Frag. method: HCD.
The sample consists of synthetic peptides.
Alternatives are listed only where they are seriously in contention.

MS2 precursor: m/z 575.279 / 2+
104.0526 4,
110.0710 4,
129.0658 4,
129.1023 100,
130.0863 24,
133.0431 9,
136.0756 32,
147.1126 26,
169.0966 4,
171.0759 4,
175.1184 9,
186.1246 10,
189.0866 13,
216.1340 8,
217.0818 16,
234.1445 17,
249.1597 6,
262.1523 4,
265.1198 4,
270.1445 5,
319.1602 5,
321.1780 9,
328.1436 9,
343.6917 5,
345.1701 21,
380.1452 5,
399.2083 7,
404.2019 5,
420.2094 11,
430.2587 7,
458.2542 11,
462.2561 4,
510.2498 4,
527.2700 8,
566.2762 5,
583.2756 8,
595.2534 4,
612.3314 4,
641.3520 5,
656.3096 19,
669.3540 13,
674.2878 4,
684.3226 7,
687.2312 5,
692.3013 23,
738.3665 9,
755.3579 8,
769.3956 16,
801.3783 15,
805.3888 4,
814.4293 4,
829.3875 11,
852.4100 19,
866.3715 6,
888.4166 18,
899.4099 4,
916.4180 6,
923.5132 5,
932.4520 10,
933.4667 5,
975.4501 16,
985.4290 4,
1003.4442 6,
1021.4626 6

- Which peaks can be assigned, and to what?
  147.1126 -> y1 +K | 234.1445 -> y2 +S | 321.1780 -> y3 +S | 595.2534 -> y6 +GGC(cam) | 692.3013 -> y7 +P | 805.3888 -> y8 +I | 345.1701 -> b3 +MGR | 458.2542 -> b4 +I | 612.3314 -> b6 +PG | 669.3540 -> b7 +G | 829.3875 -> b8 +C(cam) | 916.4180 -> b9 +S | 1003.4442 -> b10 +S | 129.1023 -> y1-H2O | 130.0863 -> y1-NH3 | 216.1340 -> y2-H2O | 674.2878 -> y7-H2O | 328.1436 -> b3-NH3 | 985.4290 -> b10-H2O | 430.2587 -> a4 | 641.3520 -> a7 | 888.4166 -> a9 | 975.4501 -> a10 | 566.2762 -> p-H2O++ | 104.0526 -> imm. M | 133.0431 -> imm. C(cam)

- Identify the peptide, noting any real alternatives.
  MGRIPGGC(cam)SSK
Match confidence: confident, 99%